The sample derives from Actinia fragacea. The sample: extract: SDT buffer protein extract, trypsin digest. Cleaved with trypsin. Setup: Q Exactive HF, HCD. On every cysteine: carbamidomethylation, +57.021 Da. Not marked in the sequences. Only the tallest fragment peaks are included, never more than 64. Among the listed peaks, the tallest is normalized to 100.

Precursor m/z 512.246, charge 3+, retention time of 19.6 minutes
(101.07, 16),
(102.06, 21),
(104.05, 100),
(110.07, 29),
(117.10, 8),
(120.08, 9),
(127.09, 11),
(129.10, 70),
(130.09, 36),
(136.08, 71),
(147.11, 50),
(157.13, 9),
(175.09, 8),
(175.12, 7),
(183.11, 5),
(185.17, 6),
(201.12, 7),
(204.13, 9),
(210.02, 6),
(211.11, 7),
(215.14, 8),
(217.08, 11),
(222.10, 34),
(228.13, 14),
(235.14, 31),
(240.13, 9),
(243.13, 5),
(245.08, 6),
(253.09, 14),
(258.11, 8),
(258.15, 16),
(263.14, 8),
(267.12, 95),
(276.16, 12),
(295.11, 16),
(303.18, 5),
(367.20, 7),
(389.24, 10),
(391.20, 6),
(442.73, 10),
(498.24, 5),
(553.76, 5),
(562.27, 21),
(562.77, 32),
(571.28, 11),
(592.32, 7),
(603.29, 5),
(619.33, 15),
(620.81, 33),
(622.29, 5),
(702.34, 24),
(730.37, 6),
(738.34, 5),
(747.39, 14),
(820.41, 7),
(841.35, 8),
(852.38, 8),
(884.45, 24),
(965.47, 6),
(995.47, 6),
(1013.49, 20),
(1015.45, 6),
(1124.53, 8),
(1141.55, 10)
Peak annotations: 147.11 y1 | 276.16 y2 | 389.24 y3 | 619.33 y5 | 747.39 y6 | 884.45 y7 | 442.73 y7++ | 1013.49 y8 | 1141.55 y9 | 571.28 y9++ | 620.81 y10++ | 702.34 y11++ | 295.11 b2 | 129.10 y1-H2O | 130.09 y1-NH3 | 258.15 y2-H2O | 730.37 y6-NH3 | 995.47 y8-H2O | 498.24 y8-H2O++ | 1124.53 y9-NH3 | 562.27 y9-H2O++ | 562.77 y9-NH3++ | 267.12 a2 | 215.14 internal EL-CO | 228.13 internal VQ | 235.14 internal YV-CO | 243.13 internal EL | 258.11 internal QE | 263.14 internal YV | 391.20 internal YVQ | 101.07 imm(Q) | 102.06 imm(E) | 104.05 imm(M) | 110.07 imm(H) | 136.08 imm(Y)
Shortlist:
1. MYVQEHQTELEK | 0.99
Modifications: none; Elemental formula: C66H103N17O23S; Calculated monoisotopic mass: 1533.7133 Da; Matched intensity: 78%; Cleavages seen: 10 of 11; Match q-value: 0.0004; Order taken from the database: T8-E9